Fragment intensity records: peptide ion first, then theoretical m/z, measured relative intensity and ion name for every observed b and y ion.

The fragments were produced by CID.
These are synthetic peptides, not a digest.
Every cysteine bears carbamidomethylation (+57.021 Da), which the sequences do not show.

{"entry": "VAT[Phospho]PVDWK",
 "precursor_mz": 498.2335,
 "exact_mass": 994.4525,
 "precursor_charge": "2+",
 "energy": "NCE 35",
 "ms2": [[449.1796, 999, "b4"], [333.1921, 509, "y2"], [644.3402, 370, "y5"], [663.2750, 360, "b6"], [352.1268, 200, "b3"], [825.3542, 160, "y6"], [171.1128, 50, "b2"], [896.3914, 50, "y7"], [413.1808, 40, "y6++"], [448.2191, 40, "y3"], [147.1128, 20, "y1"], [547.2875, 20, "y4"], [548.2480, 20, "b5"], [849.3542, 10, "b7"]]}

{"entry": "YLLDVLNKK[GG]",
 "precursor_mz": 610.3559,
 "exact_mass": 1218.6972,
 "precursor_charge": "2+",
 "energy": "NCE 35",
 "ms2": [[830.4730, 999, "y6"], [943.5571, 929, "y7"], [503.2936, 869, "y3"], [277.1547, 649, "b2"], [715.4461, 639, "y5"], [616.3777, 549, "y4"], [472.2822, 440, "y7++"], [831.4611, 400, "b7"], [505.2657, 380, "b4"], [389.2507, 300, "y2"], [717.4182, 300, "b6"], [261.1557, 270, "y1"], [390.2387, 250, "b3"], [959.5560, 210, "b8"], [528.8242, 140, "y8++"], [480.2816, 120, "b8++"], [415.7402, 60, "y6++"], [358.2267, 50, "y5++"], [604.3341, 50, "b5"], [1056.6411, 40, "y8"]]}

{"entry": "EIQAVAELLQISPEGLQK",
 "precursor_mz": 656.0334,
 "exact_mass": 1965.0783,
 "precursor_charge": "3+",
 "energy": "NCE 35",
 "ms2": [[758.4043, 999, "y7"], [671.3723, 769, "y6"], [713.4010, 699, "y13++"], [871.4883, 280, "y8"], [541.2980, 240, "b5"], [612.3351, 210, "b6"], [854.4618, 210, "b8"], [762.9352, 200, "y14++"], [1095.6045, 190, "b10"], [862.4831, 170, "y16++"], [500.2771, 150, "y9++"], [613.3611, 140, "y11++"], [967.5459, 140, "b9"], [677.8824, 130, "y12++"], [798.4538, 130, "y15++"], [999.5469, 130, "y9"], [741.3777, 120, "b7"], [336.1898, 110, "y6++"], [436.2478, 110, "y8++"], [243.1339, 90, "b2"], [1208.6885, 80, "b11"], [379.7058, 70, "y7++"], [442.2296, 70, "b4"], [445.2769, 70, "y4"], [556.8192, 60, "y10++"], [574.3195, 50, "y5"], [275.1714, 40, "y2"], [371.1925, 40, "b3"], [388.2554, 30, "y3"], [1295.7206, 30, "b12"], [919.0251, 20, "y17++"]]}

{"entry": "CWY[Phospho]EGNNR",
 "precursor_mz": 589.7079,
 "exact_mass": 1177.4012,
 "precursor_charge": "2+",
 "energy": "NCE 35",
 "ms2": [[832.2985, 999, "y6"], [460.2263, 529, "y4"], [347.1172, 250, "b2"], [509.6926, 120, "y7++"], [719.1895, 110, "b4"], [416.6529, 70, "y6++"], [289.1619, 60, "y2"], [403.2048, 60, "y3"], [890.2539, 40, "b6"], [175.1190, 30, "y1"], [1004.2968, 30, "b7"], [1018.3778, 30, "y7"], [776.2109, 10, "b5"]]}

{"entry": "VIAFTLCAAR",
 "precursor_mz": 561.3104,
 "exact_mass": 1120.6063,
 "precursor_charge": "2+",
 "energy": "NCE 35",
 "ms2": [[909.4611, 999, "y8"], [532.3130, 709, "b5"], [691.3556, 370, "y6"], [838.4240, 350, "y7"], [477.2238, 260, "y4"], [213.1598, 240, "b2"], [590.3079, 220, "y5"], [645.3970, 140, "b6"], [284.1969, 130, "b3"], [431.2653, 120, "b4"], [455.2342, 120, "y8++"], [876.4648, 100, "b8"], [246.1561, 80, "y2"], [317.1932, 70, "y3"], [947.5019, 70, "b9"], [805.4277, 60, "b7"], [175.1190, 40, "y1"], [511.7762, 30, "y9++"], [419.7156, 20, "y7++"]]}

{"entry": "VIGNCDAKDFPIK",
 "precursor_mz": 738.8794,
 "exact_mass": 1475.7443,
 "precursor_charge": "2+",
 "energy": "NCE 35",
 "ms2": [[632.8032, 999, "y11++"], [504.3181, 539, "y4"], [973.4407, 519, "b9"], [730.3188, 290, "b7"], [689.3452, 270, "y12++"], [1264.5990, 230, "y11"], [1120.5092, 200, "b10"], [357.2496, 160, "y3"], [933.5040, 150, "y8"], [604.2924, 110, "y10++"], [818.4771, 110, "y7"], [1330.6460, 100, "b12"], [619.3450, 90, "y5"], [1093.5347, 90, "y9"], [747.4399, 50, "y6"], [547.2710, 40, "y9++"], [609.2846, 40, "b11++"], [659.2817, 40, "b6"], [665.8267, 40, "b12++"], [858.4138, 40, "b8"], [1207.5776, 30, "y10"], [260.1969, 20, "y2"], [487.2240, 20, "b9++"], [544.2548, 20, "b5"], [384.2242, 10, "b4"], [560.7582, 10, "b10++"], [1217.5619, 10, "b11"]]}

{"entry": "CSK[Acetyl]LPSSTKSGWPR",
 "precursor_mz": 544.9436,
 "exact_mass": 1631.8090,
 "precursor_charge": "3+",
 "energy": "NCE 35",
 "ms2": [[608.3276, 999, "y11++"], [693.3804, 859, "y12++"], [602.3045, 809, "y5"], [551.7856, 739, "y10++"], [418.1755, 500, "b3"], [531.2595, 470, "b4"], [736.8964, 440, "y13++"], [503.2592, 330, "y9++"], [515.2725, 310, "y4"], [459.7432, 240, "y8++"], [730.3995, 190, "y6"], [272.1717, 130, "y2"], [416.2272, 130, "y7++"], [831.4471, 130, "y7"], [248.0699, 120, "b2"], [365.7034, 120, "y6++"], [458.2510, 120, "y3"], [516.2631, 120, "b9++"], [401.6918, 100, "b7++"], [918.4792, 90, "y8"], [903.4241, 80, "b8"], [175.1190, 70, "y1"], [358.1758, 70, "b6++"], [1102.5640, 70, "y10"], [229.6292, 50, "y3++"], [715.3444, 50, "b6"], [258.1399, 40, "y4++"], [452.2157, 40, "b8++"], [559.7792, 40, "b10++"], [588.2899, 40, "b11++"], [628.3123, 30, "b5"], [729.8560, 30, "b13++"], [802.3763, 30, "b7"], [1005.5112, 30, "y9"], [301.6559, 20, "y5++"], [681.3295, 20, "b12++"], [314.6598, 10, "b5++"]]}

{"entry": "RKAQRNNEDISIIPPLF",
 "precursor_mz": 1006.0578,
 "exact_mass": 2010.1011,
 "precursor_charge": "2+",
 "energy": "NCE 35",
 "ms2": [[473.2758, 999, "y4"], [556.7814, 460, "b9++"], [1112.5555, 460, "b9"], [769.9235, 440, "b13++"], [923.5183, 380, "b16++"], [699.4440, 290, "y6"], [1538.8397, 290, "b13"], [713.3815, 260, "b12++"], [997.5286, 250, "b8"], [656.8395, 120, "b11++"], [868.4860, 110, "b7"], [818.4499, 90, "b14++"], [499.2679, 80, "b8++"], [899.5601, 80, "y8"], [376.2231, 60, "y3"], [586.3599, 60, "y5"], [866.9763, 50, "b15++"], [640.4001, 40, "b5"], [1014.5870, 40, "y9"], [1225.6396, 40, "b10"], [613.3234, 30, "b10++"], [754.4431, 30, "b6"], [1425.7557, 30, "b12"], [1726.9122, 30, "y15"], [484.2990, 20, "b4"], [828.4412, 20, "y14++"], [863.9598, 20, "y15++"], [928.0073, 20, "y16++"], [1855.0072, 20, "y16"], [786.4760, 10, "y7"], [1257.6725, 10, "y11"]]}

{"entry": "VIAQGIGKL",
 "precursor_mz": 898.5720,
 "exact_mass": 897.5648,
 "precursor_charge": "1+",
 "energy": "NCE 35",
 "ms2": [[686.4196, 999, "y7"], [487.3239, 559, "y5"], [582.3610, 519, "b6"], [767.4774, 509, "b8"], [469.2769, 400, "b5"], [639.3824, 260, "b7"], [615.3824, 160, "y6"], [430.3024, 110, "y4"], [317.2183, 90, "y3"], [412.2554, 80, "b4"], [284.1969, 50, "b3"], [799.5036, 40, "y8"], [260.1969, 20, "y2"]]}

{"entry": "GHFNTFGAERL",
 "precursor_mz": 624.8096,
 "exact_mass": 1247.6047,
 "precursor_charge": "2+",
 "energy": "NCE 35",
 "ms2": [[1054.5316, 999, "y9"], [907.4632, 599, "y8"], [559.2623, 549, "b10++"], [545.3042, 390, "y5"], [692.3726, 360, "y6"], [596.2989, 290, "y10++"], [342.1561, 270, "b3"], [195.0876, 250, "b2"], [793.4203, 240, "y7"], [557.2466, 170, "b5"], [704.3151, 150, "b6"], [456.1990, 110, "b4"], [488.2827, 100, "y4"], [961.4163, 90, "b9"], [288.2030, 80, "y2"], [417.2456, 80, "y3"], [761.3365, 50, "b7"], [832.3737, 50, "b8"], [481.2118, 30, "b9++"], [279.1270, 20, "b5++"], [527.7695, 20, "y9++"]]}

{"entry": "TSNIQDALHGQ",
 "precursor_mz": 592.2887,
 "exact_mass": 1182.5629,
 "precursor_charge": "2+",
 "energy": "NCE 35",
 "ms2": [[768.3635, 999, "y7"], [640.3049, 559, "y6"], [416.2140, 400, "b4"], [454.2408, 380, "y4"], [498.2489, 350, "y9++"], [341.1568, 320, "y3"], [881.4476, 250, "y8"], [525.2780, 240, "y5"], [730.3366, 210, "b7"], [519.2542, 200, "b10++"], [995.4905, 180, "y9"], [303.1299, 170, "b3"], [544.2725, 130, "b5"], [659.2995, 110, "b6"], [843.4207, 110, "b8"], [541.7649, 100, "y10++"], [980.4796, 100, "b9"], [1037.5011, 90, "b10"], [189.0870, 50, "b2"], [204.0979, 50, "y2"], [441.2274, 40, "y8++"], [384.6854, 20, "y7++"]]}